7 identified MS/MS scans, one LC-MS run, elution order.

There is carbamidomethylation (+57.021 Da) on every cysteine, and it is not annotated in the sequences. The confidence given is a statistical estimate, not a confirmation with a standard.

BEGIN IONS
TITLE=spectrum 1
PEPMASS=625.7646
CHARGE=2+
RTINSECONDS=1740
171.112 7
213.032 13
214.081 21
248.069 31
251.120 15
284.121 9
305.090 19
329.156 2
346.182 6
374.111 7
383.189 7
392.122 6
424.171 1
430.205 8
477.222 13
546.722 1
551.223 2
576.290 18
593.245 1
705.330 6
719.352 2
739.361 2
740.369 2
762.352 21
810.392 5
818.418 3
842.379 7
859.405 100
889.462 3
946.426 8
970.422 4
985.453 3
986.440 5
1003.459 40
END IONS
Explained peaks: {"b2": 248.069, "int PGE": 284.121, "b3": 305.090, "y3-NH3": 329.156, "y3": 346.182, "b4-H2O": 374.111, "int PGEV": 383.189, "b4": 392.122, "y8++": 430.205, "y4": 477.222, "y5": 576.290, "y6": 705.330, "y7": 762.352, "y8-NH3": 842.379, "y8": 859.405, "y10-H2O": 985.453, "y10-NH3": 986.440, "y10": 1003.459}
Leading candidate: SCGSPGEVMNGR
How sure: 0.99

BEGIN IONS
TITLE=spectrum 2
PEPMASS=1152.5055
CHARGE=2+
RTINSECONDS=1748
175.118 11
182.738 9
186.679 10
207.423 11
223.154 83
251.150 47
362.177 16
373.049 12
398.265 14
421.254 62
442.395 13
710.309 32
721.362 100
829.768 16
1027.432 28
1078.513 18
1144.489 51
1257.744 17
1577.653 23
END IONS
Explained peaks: {"y1": 175.118, "a2": 223.154, "b2": 251.150, "b3-H2O": 362.177, "y3": 421.254, "b6": 710.309, "y6": 721.362, "y20++": 1027.432, "y10": 1078.513, "y16-NH3": 1577.653}
Leading candidate: HIEQSDQGCGGGGGKDNADVFR
How sure: 0.90

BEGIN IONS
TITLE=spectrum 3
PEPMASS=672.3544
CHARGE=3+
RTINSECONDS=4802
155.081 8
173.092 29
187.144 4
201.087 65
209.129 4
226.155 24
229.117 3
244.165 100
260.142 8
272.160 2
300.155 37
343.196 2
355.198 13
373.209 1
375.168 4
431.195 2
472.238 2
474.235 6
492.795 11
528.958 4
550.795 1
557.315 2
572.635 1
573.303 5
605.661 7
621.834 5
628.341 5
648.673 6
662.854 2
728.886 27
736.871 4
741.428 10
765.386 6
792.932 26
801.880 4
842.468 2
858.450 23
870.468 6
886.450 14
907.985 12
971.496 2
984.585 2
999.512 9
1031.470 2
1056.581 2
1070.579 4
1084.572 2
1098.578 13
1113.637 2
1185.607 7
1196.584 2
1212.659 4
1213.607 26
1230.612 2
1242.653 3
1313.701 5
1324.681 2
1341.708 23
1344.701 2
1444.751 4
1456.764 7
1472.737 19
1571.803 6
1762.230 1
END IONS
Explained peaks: {"a2": 173.092, "b2": 201.087, "y2-H2O": 226.155, "int EV": 229.117, "y2": 244.165, "int MK": 260.142, "a3": 272.160, "b3": 300.155, "int KDV": 343.196, "y3-H2O": 355.198, "y3": 373.209, "int MKD": 375.168, "b4": 431.195, "int KDVE": 472.238, "int VMKD": 474.235, "y8++": 492.795, "y9++": 557.315, "y14+++": 572.635, "y15+++": 605.661, "y10++": 621.834, "y16+++": 648.673, "y11-NH3++": 662.854, "y12++": 728.886, "b13++": 765.386, "y13++": 792.932, "y14++": 858.450, "b15++": 886.450, "y15++": 907.985, "y8": 984.585, "b9": 1031.470, "y9": 1113.637, "y10": 1242.653, "y12": 1456.764}
Leading candidate: AEVMKDVEELRTQLEPK
How sure: 0.99

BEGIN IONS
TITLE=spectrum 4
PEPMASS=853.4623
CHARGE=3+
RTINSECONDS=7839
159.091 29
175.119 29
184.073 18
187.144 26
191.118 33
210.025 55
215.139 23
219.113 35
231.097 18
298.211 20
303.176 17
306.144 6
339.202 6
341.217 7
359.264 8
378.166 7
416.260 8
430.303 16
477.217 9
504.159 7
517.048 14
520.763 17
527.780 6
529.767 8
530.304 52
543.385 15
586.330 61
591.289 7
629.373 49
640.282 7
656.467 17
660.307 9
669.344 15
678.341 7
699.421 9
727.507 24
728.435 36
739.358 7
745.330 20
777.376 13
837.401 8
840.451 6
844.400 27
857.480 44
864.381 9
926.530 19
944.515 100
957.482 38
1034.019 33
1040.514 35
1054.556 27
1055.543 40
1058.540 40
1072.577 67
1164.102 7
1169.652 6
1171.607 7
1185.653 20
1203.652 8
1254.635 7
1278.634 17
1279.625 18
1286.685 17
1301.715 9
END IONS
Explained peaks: {"y1": 175.119, "int LT-CO": 187.144, "int LT": 215.139, "y2": 303.176, "y3": 416.260, "b5": 504.159, "b10-H2O++": 520.763, "y9-H2O++": 527.780, "b10++": 529.767, "y4": 530.304, "y5": 629.373, "y6": 728.435, "b7": 745.330, "y7-NH3": 840.451, "b8": 844.400, "y7": 857.480, "y8": 944.515, "b9": 957.482, "b10-H2O": 1040.514, "y9-H2O": 1054.556, "y9-NH3": 1055.543, "b10": 1058.540, "y9": 1072.577, "b11": 1171.607, "y10": 1185.653, "b12-H2O": 1254.635, "y11": 1286.685}
Leading candidate: ADDDSKLVLTITTLQSEVVNLQR
How sure: 0.99

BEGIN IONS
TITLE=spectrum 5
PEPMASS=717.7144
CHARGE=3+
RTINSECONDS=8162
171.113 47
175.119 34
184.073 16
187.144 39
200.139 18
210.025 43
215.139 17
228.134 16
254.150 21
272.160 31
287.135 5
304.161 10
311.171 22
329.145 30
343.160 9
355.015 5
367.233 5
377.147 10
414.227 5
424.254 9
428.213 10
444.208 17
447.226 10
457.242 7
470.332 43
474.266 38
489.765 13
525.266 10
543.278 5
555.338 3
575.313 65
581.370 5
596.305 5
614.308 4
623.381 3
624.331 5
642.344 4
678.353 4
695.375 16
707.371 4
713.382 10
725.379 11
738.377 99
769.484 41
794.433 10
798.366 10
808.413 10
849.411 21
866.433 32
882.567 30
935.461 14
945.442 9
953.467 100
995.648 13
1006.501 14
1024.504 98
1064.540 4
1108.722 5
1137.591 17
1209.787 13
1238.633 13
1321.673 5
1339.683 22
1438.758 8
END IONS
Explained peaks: {"b2": 171.113, "y1": 175.119, "int TI-CO": 187.144, "int IN-CO": 200.139, "int TI": 215.139, "int IN": 228.134, "b3-H2O": 254.150, "b3": 272.160, "y2-NH3": 287.135, "y2": 304.161, "int NDV": 329.145, "int IND": 343.160, "b4-H2O": 367.233, "int NDVV": 428.213, "int TIND": 444.208, "y4-NH3": 457.242, "y4": 474.266, "y5": 575.313, "b6-H2O": 596.305, "b6": 614.308, "b7-H2O": 695.375, "b7": 713.382, "y6": 738.377, "b8-H2O": 794.433, "y7-NH3": 849.411, "y7": 866.433, "y8-H2O": 935.461, "y8": 953.467, "y9-H2O": 1006.501, "y9": 1024.504, "y10": 1137.591, "y11": 1238.633, "y12-H2O": 1321.673, "y12": 1339.683, "y13": 1438.758}
Leading candidate: AVTINDVVTTLASQYTGLER
How sure: 0.99

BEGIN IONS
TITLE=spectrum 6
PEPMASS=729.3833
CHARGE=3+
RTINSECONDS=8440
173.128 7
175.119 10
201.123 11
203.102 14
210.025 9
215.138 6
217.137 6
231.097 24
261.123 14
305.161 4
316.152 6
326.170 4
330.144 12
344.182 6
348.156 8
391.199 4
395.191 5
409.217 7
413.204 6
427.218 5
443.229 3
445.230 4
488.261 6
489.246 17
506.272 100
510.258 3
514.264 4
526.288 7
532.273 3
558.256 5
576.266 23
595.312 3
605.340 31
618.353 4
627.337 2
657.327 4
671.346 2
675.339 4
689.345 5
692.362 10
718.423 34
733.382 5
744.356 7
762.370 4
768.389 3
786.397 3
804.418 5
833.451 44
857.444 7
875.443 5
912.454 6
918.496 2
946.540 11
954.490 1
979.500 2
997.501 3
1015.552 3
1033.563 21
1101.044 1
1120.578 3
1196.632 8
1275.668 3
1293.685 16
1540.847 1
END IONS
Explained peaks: {"int SL-CO": 173.128, "y1": 175.119, "int SL": 201.123, "a2": 203.102, "int LT": 215.138, "b2": 231.097, "int PY": 261.123, "y2-NH3": 305.161, "int SLD": 316.152, "b3-H2O": 326.170, "int PYS-H2O": 330.144, "b3": 344.182, "int PYS": 348.156, "y3": 409.217, "b4-H2O": 427.218, "b4": 445.230, "y4-H2O": 488.261, "y4-NH3": 489.246, "y4": 506.272, "int PYSLD": 576.266, "y5": 605.340, "b6-H2O": 675.339, "int PYSLDL": 689.345, "y6": 718.423, "b7-H2O": 762.370, "y7": 833.451, "b8-H2O": 875.443, "y8": 946.540, "y9-H2O": 1015.552, "y9": 1033.563, "y10": 1196.632, "y11-H2O": 1275.668, "y11": 1293.685}
Leading candidate: TELTTFSLPYSLDLVPSFR
How sure: 0.99

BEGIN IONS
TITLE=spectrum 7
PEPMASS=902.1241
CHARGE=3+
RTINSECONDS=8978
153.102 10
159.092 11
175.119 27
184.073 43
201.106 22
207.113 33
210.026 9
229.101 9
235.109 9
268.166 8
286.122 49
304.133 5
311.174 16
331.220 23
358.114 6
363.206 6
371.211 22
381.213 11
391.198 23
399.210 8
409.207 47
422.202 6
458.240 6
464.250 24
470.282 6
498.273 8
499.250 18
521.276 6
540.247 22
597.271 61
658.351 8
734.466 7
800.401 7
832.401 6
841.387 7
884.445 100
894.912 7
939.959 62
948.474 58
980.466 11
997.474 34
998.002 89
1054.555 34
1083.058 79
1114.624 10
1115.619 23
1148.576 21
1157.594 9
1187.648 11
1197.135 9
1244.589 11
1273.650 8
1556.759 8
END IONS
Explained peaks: {"y1": 175.119, "int PM-CO": 201.106, "b2-H2O": 207.113, "int PM": 229.101, "int PMG": 286.122, "int PAAA": 311.174, "y2": 331.220, "a4": 381.213, "b4-H2O": 391.198, "b4": 409.207, "int PMGLV": 498.273, "y7++": 499.250, "b5": 540.247, "b6": 597.271, "y13++": 800.401, "y15++": 884.445, "y16-NH3++": 939.959, "y16++": 948.474, "y7-NH3": 980.466, "y7": 997.474, "y17++": 998.002, "y18++": 1054.555, "y19++": 1083.058, "y20++": 1148.576}
Leading candidate: (-17.03)-QISPMGLVQPAAAVVFDYYNPERR
How sure: 0.90

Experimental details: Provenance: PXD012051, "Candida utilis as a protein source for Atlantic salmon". Sample from Salmo salar. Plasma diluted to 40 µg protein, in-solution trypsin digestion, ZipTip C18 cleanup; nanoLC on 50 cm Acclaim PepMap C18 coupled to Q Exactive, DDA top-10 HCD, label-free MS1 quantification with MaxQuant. Sample conditions: material: blood plasma. Digested with trypsin. MS/MS acquired on Q Exactive.